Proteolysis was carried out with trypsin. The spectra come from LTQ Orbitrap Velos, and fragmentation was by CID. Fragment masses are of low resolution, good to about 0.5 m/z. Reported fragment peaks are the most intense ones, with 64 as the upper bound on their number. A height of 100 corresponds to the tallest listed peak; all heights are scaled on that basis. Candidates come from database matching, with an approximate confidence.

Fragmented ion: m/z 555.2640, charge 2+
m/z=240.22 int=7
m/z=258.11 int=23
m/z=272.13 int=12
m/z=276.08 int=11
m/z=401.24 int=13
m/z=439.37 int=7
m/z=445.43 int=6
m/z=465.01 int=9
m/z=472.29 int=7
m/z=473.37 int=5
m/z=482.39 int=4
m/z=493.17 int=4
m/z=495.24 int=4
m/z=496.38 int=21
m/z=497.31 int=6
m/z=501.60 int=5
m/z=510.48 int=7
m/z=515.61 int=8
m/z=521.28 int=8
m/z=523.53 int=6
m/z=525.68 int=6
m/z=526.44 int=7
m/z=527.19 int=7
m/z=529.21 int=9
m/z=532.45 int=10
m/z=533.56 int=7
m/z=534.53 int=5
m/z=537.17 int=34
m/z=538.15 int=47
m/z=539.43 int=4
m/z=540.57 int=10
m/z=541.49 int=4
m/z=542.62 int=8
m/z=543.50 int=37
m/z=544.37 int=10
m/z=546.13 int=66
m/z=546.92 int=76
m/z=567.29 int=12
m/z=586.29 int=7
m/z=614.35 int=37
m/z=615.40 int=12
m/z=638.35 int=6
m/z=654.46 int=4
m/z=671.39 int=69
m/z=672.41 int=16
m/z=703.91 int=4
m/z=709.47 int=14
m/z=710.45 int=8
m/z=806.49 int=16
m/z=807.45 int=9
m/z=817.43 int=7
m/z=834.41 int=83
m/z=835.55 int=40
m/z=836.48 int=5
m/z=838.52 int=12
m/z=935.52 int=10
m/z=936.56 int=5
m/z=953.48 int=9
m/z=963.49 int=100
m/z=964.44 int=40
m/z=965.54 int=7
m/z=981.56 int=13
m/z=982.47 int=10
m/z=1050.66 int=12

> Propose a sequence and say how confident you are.
RDEAAAGYEK
Confidence: very high

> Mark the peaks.
272.13 [b2] | 276.08 [y2] | 401.24 [b3] | 439.37 [y3] | 472.29 [b4] | 496.38 [y4] | 497.31 [y4 M+1] | 526.44 [b5-NH3] | 543.50 [b5] | 544.37 [b5 M+1] | 546.13 [parent-H2O++] | 567.29 [y5] | 586.29 [a6] | 614.35 [b6] | 615.40 [b6 M+1] | 638.35 [y6] | 654.46 [b7-NH3] | 671.39 [b7] | 672.41 [b7 M+1] | 709.47 [y7] | 710.45 [y7 M+1] | 806.49 [a8] | 817.43 [b8-NH3] | 834.41 [b8] | 835.55 [b8 M+1] | 838.52 [y8] | 935.52 [y9-H2O or a9] | 953.48 [y9] | 963.49 [b9] | 964.44 [b9 M+1]

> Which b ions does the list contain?
b2, b3, b4, b5, b6, b7, b8 and b9.

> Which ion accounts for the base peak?
m/z 963.49 is due to b9, that is, the first 9 residues (RDEAAAGYE), charge 1+.

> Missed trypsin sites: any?
It contains 1, located after R1.